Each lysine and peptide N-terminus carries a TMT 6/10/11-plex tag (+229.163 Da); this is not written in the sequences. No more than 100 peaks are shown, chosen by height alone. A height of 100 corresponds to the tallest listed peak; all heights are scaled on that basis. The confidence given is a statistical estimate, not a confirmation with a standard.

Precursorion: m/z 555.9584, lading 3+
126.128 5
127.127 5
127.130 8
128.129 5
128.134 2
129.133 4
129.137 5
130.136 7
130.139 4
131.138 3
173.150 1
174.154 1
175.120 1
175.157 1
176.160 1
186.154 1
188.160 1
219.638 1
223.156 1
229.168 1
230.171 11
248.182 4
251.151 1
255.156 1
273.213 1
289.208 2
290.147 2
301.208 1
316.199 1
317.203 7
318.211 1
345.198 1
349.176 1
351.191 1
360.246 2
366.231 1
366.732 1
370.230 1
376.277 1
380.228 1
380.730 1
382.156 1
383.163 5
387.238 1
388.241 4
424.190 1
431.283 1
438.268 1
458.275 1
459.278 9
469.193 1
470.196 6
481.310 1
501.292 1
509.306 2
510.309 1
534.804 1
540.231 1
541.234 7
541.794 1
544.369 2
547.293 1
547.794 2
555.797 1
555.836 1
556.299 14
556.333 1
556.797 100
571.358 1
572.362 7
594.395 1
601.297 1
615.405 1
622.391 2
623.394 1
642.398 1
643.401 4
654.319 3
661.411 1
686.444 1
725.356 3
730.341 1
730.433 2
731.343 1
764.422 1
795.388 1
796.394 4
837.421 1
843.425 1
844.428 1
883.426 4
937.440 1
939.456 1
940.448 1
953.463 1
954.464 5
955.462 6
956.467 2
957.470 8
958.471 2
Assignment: AHALHIELM(ox)DDR
How sure: 0.90
Mods: oxidation on M9; Theoretical neutral mass: 1664.8507 Da; Matched intensity: 25%; Bonds covered: 8 of 11; Precursor neutral mass: 1664.853 Da
Marked peaks:
230.17 → intact tag
127.13 → reporter ion
130.14 → reporter ion
128.13 → reporter ion
127.13 → reporter ion
129.14 → reporter ion
126.13 → reporter ion
129.13 → reporter ion
130.14 → reporter ion
131.14 → reporter ion
622.39 → b4
509.31 → b3
128.13 → reporter ion
290.15 → y2
273.21 → a1
380.23 → b5++
438.27 → b2
175.12 → y1
730.34 → y6-CH4SO
843.43 → y7-CH4SO
623.39 → b4 13C
601.30 → y5-CH4SO
301.21 → b1
501.29 → b7++
219.64 → b2++
380.73 → b5++ 13C
510.31 → b3 13C
255.16 → b3++
594.40 → a4
481.31 → a3
731.34 → y6-CH4SO 13C
844.43 → y7-CH4SO 13C

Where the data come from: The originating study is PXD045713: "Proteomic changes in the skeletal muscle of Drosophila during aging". The sample comes from Drosophila melanogaster. Conditions of this sample: run type: fraction series; strain: w1118; material: thorax (skeletal muscle), male; mixed conditions: age 1 week and 8 weeks; fraction: 15. The protein sample was treated with trypsin for digestion. Which instrument and fragmentation? Orbitrap Fusion and HCD.